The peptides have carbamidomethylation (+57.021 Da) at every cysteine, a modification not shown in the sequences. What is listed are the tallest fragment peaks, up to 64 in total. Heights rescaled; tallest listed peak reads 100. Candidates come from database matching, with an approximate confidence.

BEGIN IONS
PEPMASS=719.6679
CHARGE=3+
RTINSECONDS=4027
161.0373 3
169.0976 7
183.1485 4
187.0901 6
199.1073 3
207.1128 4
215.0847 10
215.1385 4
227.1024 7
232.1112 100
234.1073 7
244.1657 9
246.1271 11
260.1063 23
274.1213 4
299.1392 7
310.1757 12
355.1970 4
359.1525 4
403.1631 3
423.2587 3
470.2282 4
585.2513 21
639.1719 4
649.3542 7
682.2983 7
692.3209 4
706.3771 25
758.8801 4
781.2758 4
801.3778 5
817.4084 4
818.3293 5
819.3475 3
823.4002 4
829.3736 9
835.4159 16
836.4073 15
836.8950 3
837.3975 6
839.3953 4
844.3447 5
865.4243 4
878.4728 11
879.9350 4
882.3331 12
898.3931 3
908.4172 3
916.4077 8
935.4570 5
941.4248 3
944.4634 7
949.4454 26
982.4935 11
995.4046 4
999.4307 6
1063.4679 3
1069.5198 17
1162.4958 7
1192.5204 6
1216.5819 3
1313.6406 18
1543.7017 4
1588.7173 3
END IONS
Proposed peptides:
- CVPEKDDPFSFEGPEIYK (confidence 0.99)
PTMs: only the fixed ones; Molecular formula: C98H141N21O32S; Theoretical neutral mass: 2155.9772 Da; Bonds covered: 12 of 17; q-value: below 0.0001; Precursor neutral mass: 2155.982 Da; Residues whose order the peaks leave open: C1-V2, P3-E4, P14-E15, Y17-K18
Explained peaks: a2 at 232.1112, y16²⁺ at 949.4454, y6 at 706.3771, b2 at 260.1063, int. PEKDD at 585.2513, y11 at 1313.6406, y9 at 1069.5198, y7 at 835.4159, y14²⁺ at 836.4073, y2 at 310.1757, y8 at 982.4935, y5 at 649.3542, int. PE at 227.1024, b5-NH3²⁺ at 299.1392, b7 at 844.3447, y13 at 1543.7017, y7-H2O at 817.4084, int. PEK at 355.1970, y10 at 1216.5819, y3 at 423.2587, int. PE-CO at 199.1073

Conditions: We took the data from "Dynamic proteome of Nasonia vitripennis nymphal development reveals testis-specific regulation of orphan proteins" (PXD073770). Sample source (organism): Nasonia vitripennis. Enzyme: trypsin. The instrument in this experiment was Q Exactive HF.